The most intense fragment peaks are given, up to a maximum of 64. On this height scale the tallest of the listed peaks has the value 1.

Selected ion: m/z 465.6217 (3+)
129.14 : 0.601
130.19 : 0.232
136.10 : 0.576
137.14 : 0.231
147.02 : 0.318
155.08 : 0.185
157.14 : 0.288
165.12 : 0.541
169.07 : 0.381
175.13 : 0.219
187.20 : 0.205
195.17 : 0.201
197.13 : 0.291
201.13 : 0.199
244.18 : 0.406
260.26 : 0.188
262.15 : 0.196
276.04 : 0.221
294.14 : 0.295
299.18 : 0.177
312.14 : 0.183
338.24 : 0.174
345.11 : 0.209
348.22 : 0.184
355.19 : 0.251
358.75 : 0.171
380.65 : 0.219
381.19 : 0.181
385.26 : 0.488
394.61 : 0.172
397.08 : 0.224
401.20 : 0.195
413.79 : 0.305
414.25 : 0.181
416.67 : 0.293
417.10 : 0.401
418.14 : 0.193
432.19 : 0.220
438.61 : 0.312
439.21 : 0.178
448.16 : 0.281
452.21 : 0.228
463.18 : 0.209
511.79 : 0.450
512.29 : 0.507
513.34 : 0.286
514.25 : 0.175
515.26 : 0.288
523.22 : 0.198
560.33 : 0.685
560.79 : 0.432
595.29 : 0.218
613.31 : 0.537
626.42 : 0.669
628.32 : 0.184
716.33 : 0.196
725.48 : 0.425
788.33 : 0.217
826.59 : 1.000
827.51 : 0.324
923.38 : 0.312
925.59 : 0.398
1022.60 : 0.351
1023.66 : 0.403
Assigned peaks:
y1	175.13
y3	385.26
y4	513.34
y5	626.42
y6	725.48
y7	826.59
y7^2	413.79
y8	925.59
y8^2	463.18
y9	1022.60
y9^2	512.29
y10^2	560.33
b2	276.04
y1-18	157.14
b3-18	355.19
b4-18	452.21
a3	345.11
y7+i	827.51
Possible peptides:
* FQPPVTVLKPIR 99%
Molecular formula: C67H111N17O15
Precursor mass error: -0.9 ppm
Intensity explained: 36%
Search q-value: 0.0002
Source protein: Glycosyl transferase, family 2 (Tery_4954, Q10V56)
Location: 47-58
Protein's organism: Trichodesmium erythraeum
Order taken from the database: F1-Q2, P10-I11

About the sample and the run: The sample was prepared from Trichodesmium erythraeum IMS101. The protein sample was treated with trypsin for digestion. Which instrument? Orbitrap Fusion. Fragment tolerance: 0.5 m/z.